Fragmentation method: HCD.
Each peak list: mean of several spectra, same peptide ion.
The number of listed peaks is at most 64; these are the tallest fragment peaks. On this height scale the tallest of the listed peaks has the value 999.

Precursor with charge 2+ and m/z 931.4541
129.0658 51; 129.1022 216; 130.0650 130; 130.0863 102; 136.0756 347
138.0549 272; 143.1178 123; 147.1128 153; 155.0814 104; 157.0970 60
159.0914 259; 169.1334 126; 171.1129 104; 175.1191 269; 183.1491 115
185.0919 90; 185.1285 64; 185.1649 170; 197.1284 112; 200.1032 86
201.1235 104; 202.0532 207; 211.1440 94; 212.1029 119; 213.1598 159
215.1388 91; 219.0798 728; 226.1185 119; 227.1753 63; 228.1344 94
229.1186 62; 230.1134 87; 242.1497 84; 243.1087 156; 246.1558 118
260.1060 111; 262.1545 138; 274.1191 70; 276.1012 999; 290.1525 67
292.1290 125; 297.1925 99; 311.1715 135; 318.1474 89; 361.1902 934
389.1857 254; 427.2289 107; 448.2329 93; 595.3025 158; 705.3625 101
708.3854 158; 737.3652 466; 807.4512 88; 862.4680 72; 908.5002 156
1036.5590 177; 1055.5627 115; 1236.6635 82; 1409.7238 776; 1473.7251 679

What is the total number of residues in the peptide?
Residues: 17.

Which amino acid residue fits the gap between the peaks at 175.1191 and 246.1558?
That is a gap of 71.0367, so it matches alanine (A) (residue mass 71.0371).

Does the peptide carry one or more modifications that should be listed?
Yes, the peptide is modified: oxidation on M2 and oxidation on M8.

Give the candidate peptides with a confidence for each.
1. AM(+15.99)GIPSSM(+15.99)FTVIFAMAR - 99%

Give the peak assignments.
155.0814 is b2-CH4SO, 175.1191 is y1, 212.1029 is b3-CH4SO, 219.0798 is b2, 246.1558 is y2, 274.1191 is int AMA, 276.1012 is b3, 318.1474 is int M(+15.99)GI, 361.1902 is a4, 389.1857 is b4, 448.2329 is y4, 595.3025 is y5, 705.3625 is y13-CH4SO 2+, 708.3854 is y6, 737.3652 is y13 2+, 807.4512 is y7, 908.5002 is y8, 1055.5627 is y9, 1409.7238 is y13-CH4SO, 1473.7251 is y13

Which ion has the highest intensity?
For m/z 276.1012, the assignment is b3: the first 3 residues (AMG), charge 1+.